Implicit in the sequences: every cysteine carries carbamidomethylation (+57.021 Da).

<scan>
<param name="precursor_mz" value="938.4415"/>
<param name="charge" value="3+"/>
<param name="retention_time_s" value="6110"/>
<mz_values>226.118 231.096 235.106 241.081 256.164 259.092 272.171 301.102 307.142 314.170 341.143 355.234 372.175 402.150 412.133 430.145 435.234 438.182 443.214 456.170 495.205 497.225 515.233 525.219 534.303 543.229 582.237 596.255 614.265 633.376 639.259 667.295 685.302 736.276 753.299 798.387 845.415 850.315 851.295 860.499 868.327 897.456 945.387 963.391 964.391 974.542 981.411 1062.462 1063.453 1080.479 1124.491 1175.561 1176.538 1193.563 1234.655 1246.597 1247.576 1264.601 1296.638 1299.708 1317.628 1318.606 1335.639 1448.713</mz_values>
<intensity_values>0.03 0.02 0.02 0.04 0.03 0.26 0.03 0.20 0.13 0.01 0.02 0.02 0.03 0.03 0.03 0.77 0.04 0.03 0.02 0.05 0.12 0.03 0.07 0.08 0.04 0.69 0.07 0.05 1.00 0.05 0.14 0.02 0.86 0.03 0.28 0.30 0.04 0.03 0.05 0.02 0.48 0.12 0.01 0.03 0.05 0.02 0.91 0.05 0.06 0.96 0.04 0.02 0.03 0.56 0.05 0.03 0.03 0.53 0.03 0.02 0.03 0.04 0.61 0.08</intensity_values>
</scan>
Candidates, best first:
* DFGDLS(+27.99)FTNVPQDDPYNNLVVYPR, probability 20%
* (+27.99)-DFGDLSFTNVPQDDPYNNLVVYPR, probability 10%
Same sequence; the site is what is uncertain.
Observed mass: 2812.303 Da
Assigned peaks under the best match: 235.106: a2, 272.171: y2, 435.234: y3, 534.303: y4, 633.376: y5, 845.415: y14^2, 860.499: y7, 974.542: y8, 1124.491: b10, 1234.655: y10

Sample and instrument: Sample: Mus musculus. The protease used was trypsin. The experiment used HCD for fragmentation.